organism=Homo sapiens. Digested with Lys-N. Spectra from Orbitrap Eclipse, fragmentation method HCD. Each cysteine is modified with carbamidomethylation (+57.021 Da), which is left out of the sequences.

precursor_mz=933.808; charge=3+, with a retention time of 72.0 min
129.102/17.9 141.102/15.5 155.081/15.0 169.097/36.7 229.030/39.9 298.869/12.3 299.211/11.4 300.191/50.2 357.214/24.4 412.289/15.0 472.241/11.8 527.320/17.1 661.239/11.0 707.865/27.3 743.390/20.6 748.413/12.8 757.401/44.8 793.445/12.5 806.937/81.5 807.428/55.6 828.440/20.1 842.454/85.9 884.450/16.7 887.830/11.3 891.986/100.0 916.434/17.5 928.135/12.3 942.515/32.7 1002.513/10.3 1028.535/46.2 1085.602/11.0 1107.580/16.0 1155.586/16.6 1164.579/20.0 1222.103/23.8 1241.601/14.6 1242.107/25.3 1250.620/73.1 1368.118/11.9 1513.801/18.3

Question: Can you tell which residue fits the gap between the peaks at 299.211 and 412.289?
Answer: The distance between the peaks is 113.078, which fits the residue mass of leucine or isoleucine (L/I), 113.084.

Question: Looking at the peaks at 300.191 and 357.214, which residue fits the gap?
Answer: The gap equals 57.023 and corresponds to glycine (G), which has a residue mass of 57.021.

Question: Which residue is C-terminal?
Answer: L/I = leucine or isoleucine.

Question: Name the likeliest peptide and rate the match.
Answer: KGIIDSTTGEQRQVVAVTGDGTNDGPAL (99%)

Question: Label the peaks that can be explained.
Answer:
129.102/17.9[none] 141.102/15.5[b3-H2O++] 155.081/15.0[int GP] 169.097/36.7[b2-NH3+] 229.030/39.9[none] 298.869/12.3[none] 299.211/11.4[b3+] 300.191/50.2[y3+] 357.214/24.4[y4+] 412.289/15.0[b4+] 472.241/11.8[y5+] 527.320/17.1[b5+] 661.239/11.0[none] 707.865/27.3[b13++] 743.390/20.6[none] 748.413/12.8[none] 757.401/44.8[b14++] 793.445/12.5[none] 806.937/81.5[b15++] 807.428/55.6[none] 828.440/20.1[none] 842.454/85.9[b16++] 884.450/16.7[none] 887.830/11.3[none] 891.986/100.0[b17++] 916.434/17.5[none] 928.135/12.3[precursor-NH3+++] 942.515/32.7[b18++] 1002.513/10.3[b10+] 1028.535/46.2[b20++] 1085.602/11.0[none] 1107.580/16.0[b22++] 1155.586/16.6[b23-H2O++] 1164.579/20.0[b23++] 1222.103/23.8[b24++] 1241.601/14.6[b25-H2O++] 1242.107/25.3[b25-NH3++] 1250.620/73.1[b25++] 1368.118/11.9[none] 1513.801/18.3[b14+]

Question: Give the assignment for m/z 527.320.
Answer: m/z 527.320 = b5+; the first 5 residues (KGIID), charge 1+.

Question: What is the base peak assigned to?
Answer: The peak at m/z 891.986 is b17++: the first 17 residues (KGIIDSTTGEQRQVVAV), charge 2+.

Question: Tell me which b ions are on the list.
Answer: b3, b4, b5, b10, b13, b14, b15, b16, b17, b18, b20, b22, b23, b24 and b25.